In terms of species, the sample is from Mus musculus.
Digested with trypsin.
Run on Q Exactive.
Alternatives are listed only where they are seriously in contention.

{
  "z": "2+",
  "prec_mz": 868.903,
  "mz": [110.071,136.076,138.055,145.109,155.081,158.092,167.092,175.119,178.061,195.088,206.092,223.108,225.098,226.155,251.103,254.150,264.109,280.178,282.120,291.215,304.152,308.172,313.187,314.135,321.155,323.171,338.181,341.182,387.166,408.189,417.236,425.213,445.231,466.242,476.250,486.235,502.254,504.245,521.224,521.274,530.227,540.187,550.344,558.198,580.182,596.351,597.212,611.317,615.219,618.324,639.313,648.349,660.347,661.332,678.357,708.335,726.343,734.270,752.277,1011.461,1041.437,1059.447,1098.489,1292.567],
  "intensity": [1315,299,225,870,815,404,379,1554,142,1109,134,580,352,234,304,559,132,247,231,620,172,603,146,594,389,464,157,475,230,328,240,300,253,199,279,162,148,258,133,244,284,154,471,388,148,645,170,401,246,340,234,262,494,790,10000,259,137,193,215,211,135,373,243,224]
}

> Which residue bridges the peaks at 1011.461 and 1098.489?
gap=87.028; residue=serine (S); residue mass=87.032

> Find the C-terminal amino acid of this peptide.
Residue: arginine (R).

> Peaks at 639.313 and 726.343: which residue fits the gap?
Peak-to-peak difference 87.030; matches serine (S), residue mass 87.032.

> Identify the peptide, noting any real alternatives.
- (+144.10)-YHGHSMSDPGVSYR (confidence 0.99)

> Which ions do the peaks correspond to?
110.071: imm H, 136.076: imm Y, 145.109: intact tag, 155.081: int(PG), 158.092: y1-NH3, 167.092: int(HG-CO), 175.119: y1, 195.088: int(HG), 223.108: int(SY-CO), 225.098: int(HS), 251.103: int(SY), 254.150: int(PGV), 264.109: int(GHS-H2O), 280.178: a1, 282.120: int(GHS), 308.172: b1, 321.155: y2-NH3, 338.181: y2, 341.182: int(PGVS), 408.189: y3-NH3, 417.236: a2, 425.213: y3, 445.231: b2, 502.254: b3, 504.245: int(PGVSY), 521.224: b8-H2O 2+, 530.227: b8 2+, 611.317: a4, 639.313: b4, 660.347: y6-H2O, 661.332: y6-NH3, 678.357: y6, 708.335: b5-H2O, 726.343: b5, 1011.461: y9, 1041.437: b8-H2O, 1059.447: b8, 1098.489: y10, 1292.567: y12

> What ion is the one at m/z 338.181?
It is y2 at m/z 338.181: the last 2 residues (YR), charge 1+.

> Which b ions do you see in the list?
b1, b2, b3, b4, b5 and b8.